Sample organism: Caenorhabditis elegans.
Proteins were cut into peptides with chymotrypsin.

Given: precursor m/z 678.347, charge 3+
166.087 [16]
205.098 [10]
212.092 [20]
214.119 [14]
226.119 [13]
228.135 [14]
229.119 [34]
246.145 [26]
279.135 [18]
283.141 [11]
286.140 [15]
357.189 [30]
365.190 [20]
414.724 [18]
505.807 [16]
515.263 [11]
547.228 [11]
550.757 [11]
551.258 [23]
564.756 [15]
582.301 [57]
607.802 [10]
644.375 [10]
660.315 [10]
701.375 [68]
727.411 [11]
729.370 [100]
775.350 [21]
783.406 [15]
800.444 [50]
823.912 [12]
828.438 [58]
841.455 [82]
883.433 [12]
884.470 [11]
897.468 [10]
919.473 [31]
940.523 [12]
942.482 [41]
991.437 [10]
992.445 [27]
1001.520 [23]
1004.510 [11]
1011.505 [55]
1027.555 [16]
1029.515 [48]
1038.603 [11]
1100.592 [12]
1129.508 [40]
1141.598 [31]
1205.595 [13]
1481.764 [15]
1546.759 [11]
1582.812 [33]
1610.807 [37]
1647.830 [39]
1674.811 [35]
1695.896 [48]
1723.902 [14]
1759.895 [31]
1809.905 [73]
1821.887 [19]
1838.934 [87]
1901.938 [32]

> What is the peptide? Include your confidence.
1) AERPQFVNSVNM(ox)REINL - 99%

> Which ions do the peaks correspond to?
- y(2)-H2O, 228.135
- y(2)-NH3, 229.119
- y(2), 246.145
- b(5)-NH3++, 283.141
- b(3), 357.189
- b(6)++, 365.190
- b(7)++, 414.724
- b(9)++, 515.263
- int(NM(ox)RE), 547.228
- b(5), 582.301
- y(5), 644.375
- a(6), 701.375
- y(6)-CH4SO, 727.411
- b(6), 729.370
- a(7), 800.444
- b(7), 828.438
- y(7)-CH4SO, 841.455
- y(8)-CH4SO, 940.523
- b(8), 942.482
- a(9), 1001.520
- b(9)-H2O, 1011.505
- y(9)-CH4SO, 1027.555
- b(9), 1029.515
- y(10)-CH4SO, 1141.598
- y(10), 1205.595
- b(13)-CH4SO, 1481.764
- b(14)-CH4SO, 1610.807
- b(14), 1674.811
- b(15)-CH4SO, 1723.902
- b(16), 1901.938

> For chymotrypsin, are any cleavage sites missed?
The peptide has 1, after F6.

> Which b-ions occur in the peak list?
b3, b5, b6, b7, b8, b9, b14 and b16.

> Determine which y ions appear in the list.
y2, y5 and y10.